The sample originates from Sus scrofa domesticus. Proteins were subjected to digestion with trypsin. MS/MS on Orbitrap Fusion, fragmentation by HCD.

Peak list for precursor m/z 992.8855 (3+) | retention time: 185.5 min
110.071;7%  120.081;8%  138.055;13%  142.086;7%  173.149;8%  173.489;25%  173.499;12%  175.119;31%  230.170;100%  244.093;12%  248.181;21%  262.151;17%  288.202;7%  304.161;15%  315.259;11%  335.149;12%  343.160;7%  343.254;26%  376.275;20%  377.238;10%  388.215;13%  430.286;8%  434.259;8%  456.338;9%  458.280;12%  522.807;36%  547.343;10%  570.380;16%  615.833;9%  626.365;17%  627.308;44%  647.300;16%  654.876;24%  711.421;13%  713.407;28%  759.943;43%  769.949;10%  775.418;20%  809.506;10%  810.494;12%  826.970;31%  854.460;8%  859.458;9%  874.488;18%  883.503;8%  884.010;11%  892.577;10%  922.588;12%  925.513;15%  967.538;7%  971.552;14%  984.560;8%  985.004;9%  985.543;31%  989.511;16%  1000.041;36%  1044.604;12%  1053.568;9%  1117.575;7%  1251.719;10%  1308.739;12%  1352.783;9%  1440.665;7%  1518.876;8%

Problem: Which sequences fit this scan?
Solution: {"(tmt)-K(succ)M(ox)GLVDQLVEPLGPGLK(tmt)PPEER": 0.90}

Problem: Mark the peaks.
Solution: y(1) 175.119, whole tag 230.170, y(2) 304.161, internal VDQ 343.160, b(4)++ 388.215, a(1) 430.286, b(1) 458.280, b(8)++ 615.833, y(9)++ 626.365, y(5) 627.308, y(10)++ 654.876, y(11)++ 711.421, y(12)++ 759.943, b(4) 775.418, b(5)-CH4SO 810.494, b(13)-H2O++ 854.460, b(5) 874.488, b(6)-CH4SO 925.513, y(6)-NH3 967.538, parent-CH4SO+++ 971.552, y(6) 984.560, b(6) 989.511, b(7)-CH4SO 1053.568, b(7) 1117.575, y(9) 1251.719, y(10) 1308.739, y(12) 1518.876